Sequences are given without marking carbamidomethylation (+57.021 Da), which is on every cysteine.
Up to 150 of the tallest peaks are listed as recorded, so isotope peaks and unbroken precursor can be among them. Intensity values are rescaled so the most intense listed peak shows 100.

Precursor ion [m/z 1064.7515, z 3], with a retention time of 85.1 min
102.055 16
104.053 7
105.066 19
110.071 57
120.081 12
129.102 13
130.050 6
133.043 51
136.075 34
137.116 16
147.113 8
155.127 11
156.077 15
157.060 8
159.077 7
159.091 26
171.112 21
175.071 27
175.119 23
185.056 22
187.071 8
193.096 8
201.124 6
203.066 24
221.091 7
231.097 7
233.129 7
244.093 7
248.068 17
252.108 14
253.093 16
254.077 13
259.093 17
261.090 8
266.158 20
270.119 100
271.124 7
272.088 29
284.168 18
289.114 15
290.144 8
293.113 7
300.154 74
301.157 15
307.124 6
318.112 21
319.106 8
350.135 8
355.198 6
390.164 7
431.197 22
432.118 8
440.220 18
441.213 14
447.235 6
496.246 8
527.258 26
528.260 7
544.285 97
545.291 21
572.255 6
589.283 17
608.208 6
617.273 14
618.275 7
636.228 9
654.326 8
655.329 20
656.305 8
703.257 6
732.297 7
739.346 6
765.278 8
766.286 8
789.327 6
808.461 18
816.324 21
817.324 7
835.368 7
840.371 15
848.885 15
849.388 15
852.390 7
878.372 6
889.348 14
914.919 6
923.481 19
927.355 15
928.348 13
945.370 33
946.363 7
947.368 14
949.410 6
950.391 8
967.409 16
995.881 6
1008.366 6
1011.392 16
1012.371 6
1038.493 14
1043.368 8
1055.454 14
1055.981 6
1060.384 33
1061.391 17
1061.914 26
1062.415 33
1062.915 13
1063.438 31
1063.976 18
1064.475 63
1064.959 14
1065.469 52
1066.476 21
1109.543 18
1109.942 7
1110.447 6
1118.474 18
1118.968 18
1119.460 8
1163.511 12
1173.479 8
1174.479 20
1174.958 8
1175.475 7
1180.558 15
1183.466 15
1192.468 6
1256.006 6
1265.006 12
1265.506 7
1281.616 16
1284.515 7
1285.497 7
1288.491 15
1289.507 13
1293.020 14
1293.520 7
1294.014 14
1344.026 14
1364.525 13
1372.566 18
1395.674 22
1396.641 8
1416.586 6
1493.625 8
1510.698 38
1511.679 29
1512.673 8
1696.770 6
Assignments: {"102.055": "Imm-E", "110.071": "Imm-H", "133.043": "Imm-C(cam)", "136.075": "Imm-Y", "175.071": "a_2", "185.056": "b_2-H2O", "203.066": "b_2", "252.108": "y_2-H2O", "253.093": "y_2-NH3", "270.119": "y_2", "271.124": "y_2+i", "272.088": "b_3-H2O", "319.106": "int CGT", "350.135": "int GYE", "432.118": "b_4-H2O", "440.220": "y_4", "527.258": "y_5", "528.260": "y_5+i", "608.208": "b_6", "656.305": "y_6", "816.324": "y_7", "817.324": "y_7+i", "889.348": "y_15²⁺", "927.355": "y_8-H2O", "945.370": "y_8", "1011.392": "y_17²⁺", "1043.368": "y_9-NH3", "1060.384": "y_9", "1061.391": "y_9+i", "1061.914": "y_18²⁺", "1062.415": "y_18²⁺+i", "1062.915": "y_18²⁺+2i", "1109.942": "y_19-NH3²⁺", "1110.447": "y_19-NH3²⁺+i", "1118.474": "y_19²⁺", "1118.968": "y_19²⁺+i", "1119.460": "y_19²⁺+2i", "1173.479": "y_10", "1174.479": "y_20-NH3²⁺", "1256.006": "y_21-NH3²⁺", "1284.515": "y_22-NH3²⁺", "1288.491": "y_11", "1293.020": "y_22²⁺", "1293.520": "y_22²⁺+i", "1294.014": "y_22²⁺+2i", "1416.586": "y_12"}
Putative peptide: DSSCGTGYELTEDNSCKDIDECESGIHN
Posterior probability: 99%
Modifications: only the fixed ones
Mass error: +2.8 ppm
Protein's organism: Homo sapiens
Order not fixed by the main ion series: D1-S2, S3-T6, G7-E9, E12-D13, N14-C16, G25-I26, H27-N28

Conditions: organism=Homo sapiens. Note that fragmentation was by HCD.